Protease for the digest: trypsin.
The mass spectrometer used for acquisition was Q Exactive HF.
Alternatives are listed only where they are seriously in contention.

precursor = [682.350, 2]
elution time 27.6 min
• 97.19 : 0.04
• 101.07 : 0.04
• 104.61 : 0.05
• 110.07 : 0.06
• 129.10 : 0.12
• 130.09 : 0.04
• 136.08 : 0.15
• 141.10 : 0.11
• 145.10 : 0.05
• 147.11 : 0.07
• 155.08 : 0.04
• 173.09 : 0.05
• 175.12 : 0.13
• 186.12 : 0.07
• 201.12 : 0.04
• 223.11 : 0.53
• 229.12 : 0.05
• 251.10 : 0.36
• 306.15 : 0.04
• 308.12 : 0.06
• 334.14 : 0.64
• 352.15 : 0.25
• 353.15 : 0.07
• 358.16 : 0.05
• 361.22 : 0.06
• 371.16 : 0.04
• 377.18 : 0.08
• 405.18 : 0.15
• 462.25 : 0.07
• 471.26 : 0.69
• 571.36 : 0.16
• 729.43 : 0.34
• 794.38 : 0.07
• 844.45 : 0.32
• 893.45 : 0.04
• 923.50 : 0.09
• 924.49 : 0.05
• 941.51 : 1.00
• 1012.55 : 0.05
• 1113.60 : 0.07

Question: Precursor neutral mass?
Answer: 1362.685 Da. Working: subtract the proton mass 1.00728 from the m/z, then multiply by 2.

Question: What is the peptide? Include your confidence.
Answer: SYTAPDGTPISVR, secure

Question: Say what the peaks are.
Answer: 175.12 = y1; 361.22 = y3; 571.36 = y5; 729.43 = y7; 844.45 = y8; 941.51 = y9; 471.26 = y9^2; 1012.55 = y10; 1113.60 = y11; 251.10 = b2; 352.15 = b3; 923.50 = y9-18; 924.49 = y9-17; 462.25 = y9-18^2; 334.14 = b3-18; 405.18 = b4-18; 223.11 = a2; 145.10 = int TA-28; 155.08 = int TA-18; 173.09 = int TA; 201.12 = int IS; 371.16 = int PDGT; 136.08 = immonium Y

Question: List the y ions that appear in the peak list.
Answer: y1, y3, y5, y7, y8, y9, y10 and y11.

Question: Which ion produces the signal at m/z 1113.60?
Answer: The ion observed at m/z 1113.60 is y11. It represents the last 11 residues (TAPDGTPISVR), charge 1+.

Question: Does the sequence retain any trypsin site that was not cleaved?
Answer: Zero.

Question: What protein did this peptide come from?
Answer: Endocuticle structural glycoprotein Abd-8 (Abd-8, A0A222NT99, Locusta migratoria), residues 86 to 98.